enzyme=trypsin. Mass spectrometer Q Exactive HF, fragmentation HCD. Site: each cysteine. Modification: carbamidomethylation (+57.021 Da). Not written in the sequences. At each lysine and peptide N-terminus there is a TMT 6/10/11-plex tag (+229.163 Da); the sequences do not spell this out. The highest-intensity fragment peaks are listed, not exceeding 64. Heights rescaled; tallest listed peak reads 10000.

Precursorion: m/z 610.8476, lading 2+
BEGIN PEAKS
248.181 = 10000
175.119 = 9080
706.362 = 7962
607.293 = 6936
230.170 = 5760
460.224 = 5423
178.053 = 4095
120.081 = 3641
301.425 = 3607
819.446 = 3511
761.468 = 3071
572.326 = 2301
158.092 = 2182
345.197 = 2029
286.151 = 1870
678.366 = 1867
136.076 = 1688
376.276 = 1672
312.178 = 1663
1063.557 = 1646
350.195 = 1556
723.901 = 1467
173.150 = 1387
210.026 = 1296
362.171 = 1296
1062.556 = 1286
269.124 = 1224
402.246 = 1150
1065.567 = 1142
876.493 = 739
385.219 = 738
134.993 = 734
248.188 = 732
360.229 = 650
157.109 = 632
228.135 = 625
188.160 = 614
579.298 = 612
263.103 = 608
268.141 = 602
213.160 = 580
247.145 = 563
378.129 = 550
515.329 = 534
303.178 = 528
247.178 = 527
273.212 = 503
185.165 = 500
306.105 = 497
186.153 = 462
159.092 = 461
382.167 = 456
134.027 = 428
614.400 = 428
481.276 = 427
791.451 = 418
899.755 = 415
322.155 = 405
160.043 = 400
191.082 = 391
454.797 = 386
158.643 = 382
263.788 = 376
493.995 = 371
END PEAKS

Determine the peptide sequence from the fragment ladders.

The neutral mass is 1219.681 Da for the 2+ precursor at m/z 610.8476.

The y series is read from the C-terminus and starts from water plus a proton (19.018):
y1 175.119: +156.101 = R
y2 303.178: +128.059 = Q
y3 402.246: +99.068 = V
y4 515.329: +113.083 = L/I
y5 614.400: +99.071 = V
y6 761.468: +147.068 = F
y7 876.493: +115.025 = D
MH+ exceeds the last y ion by 344.19, corresponding to D with the terminal +229.16

Stepping through the b ions from the N-terminus, beginning from a proton (1.007):
b1 345.197: +344.190 = D with the terminal +229.16
b2 460.224: +115.027 = D
b3 607.293: +147.069 = F
b4 706.362: +99.069 = V
b5 819.446: +113.084 = L/I
Subtract the last b ion from the whole peptide (MH+, less water): 383.23 = a gap of unknown composition

The peptide matched here is DDFVLVQR; its mass is calculated as 1219.676 Da. These steps cannot tell L from I.

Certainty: secure, 99%
Explained peaks: 120.08 [Imm-F], 157.11 [y_1-H2O], 158.09 [y_1-NH3], 175.12 [y_1], 185.17 [internal-VL-CO], 213.16 [internal-VL], 228.14 [internal-VQ], 230.17 [cleaved tag], 247.15 [internal-FV], 263.10 [internal-DF], 286.15 [y_2-NH3], 303.18 [y_2], 345.20 [b_1], 360.23 [internal-FVL], 362.17 [internal-DFV], 385.22 [y_3-NH3], 402.25 [y_3], 460.22 [b_2], 515.33 [y_4], 579.30 [a_3], 607.29 [b_3], 614.40 [y_5], 678.37 [a_4], 706.36 [b_4], 761.47 [y_6], 791.45 [a_5], 819.45 [b_5], 876.49 [y_7]